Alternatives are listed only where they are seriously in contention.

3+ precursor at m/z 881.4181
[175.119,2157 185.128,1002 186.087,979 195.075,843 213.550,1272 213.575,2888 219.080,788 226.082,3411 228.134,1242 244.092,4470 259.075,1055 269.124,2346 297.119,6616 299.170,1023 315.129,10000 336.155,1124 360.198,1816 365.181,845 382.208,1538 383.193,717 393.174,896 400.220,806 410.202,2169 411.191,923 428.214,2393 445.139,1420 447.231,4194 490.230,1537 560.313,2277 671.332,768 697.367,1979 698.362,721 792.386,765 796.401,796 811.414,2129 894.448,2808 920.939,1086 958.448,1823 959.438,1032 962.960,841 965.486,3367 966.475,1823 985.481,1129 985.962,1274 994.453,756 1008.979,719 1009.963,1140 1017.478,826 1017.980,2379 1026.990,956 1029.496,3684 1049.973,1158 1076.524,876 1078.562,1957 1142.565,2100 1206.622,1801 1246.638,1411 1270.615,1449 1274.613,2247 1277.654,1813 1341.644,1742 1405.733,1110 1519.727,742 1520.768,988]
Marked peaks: 175.119: y1+ +R | 360.198: y3+ +GQ | 447.231: y4+ +S | 560.313: y5+ +L | 697.367: y6+ +H | 811.414: y7+ +N | 958.448: y8+ +M(+15.99) | 1029.496: y9+ +A | 1142.565: y10+ +L | 1270.615: y11+ +Q | 1341.644: y12+ +A | 671.332: y12++ | 792.386: y14++ +NQ | 920.939: y17++ +ADA | 994.453: y18++ +M(+15.99) | 244.092: b2+ +EN | 315.129: b3+ +A | 428.214: b4+ +L | 894.448: y8-CH4SO+ | 965.486: y9-CH4SO+ | 1206.622: y11-CH4SO+ | 1405.733: y13-CH4SO+ | 1049.973: y19-NH3++ | 226.082: b2-H2O+ | 297.119: b3-H2O+ | 410.202: b4-H2O+ | 411.191: b4-NH3+ | 400.220: a4+ | 185.128: internal-AL | 186.087: internal-NA | 219.080: internal-M(+15.99)A | 228.134: internal-VQ | 299.170: internal-NAL
Interpretation: ENALVQM(+15.99)ADANQAQLAM(+15.99)NHLSGQR (prob. 0.99)
Modifications: oxidation on M7 and oxidation on M17
Formula: C106H176N36O39S2
Monoisotopic mass: 2641.2337 Da
Precursor mass error: -0.5 ppm
Explained intensity: 65%
Measured neutral mass: 2641.232 Da
Residues whose order the peaks leave open: E1-N2, V5-Q6, A8-A10, N11-Q12, G22-Q23

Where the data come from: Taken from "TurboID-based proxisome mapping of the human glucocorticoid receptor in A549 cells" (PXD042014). The sample comes from Homo sapiens. Sample conditions: strain: A549; material: cells; extract: streptavidin pull-down of biotinylated proteins. Cleavage enzyme: trypsin. Peptides were fragmented with HCD and the spectra were recorded on Q Exactive HF.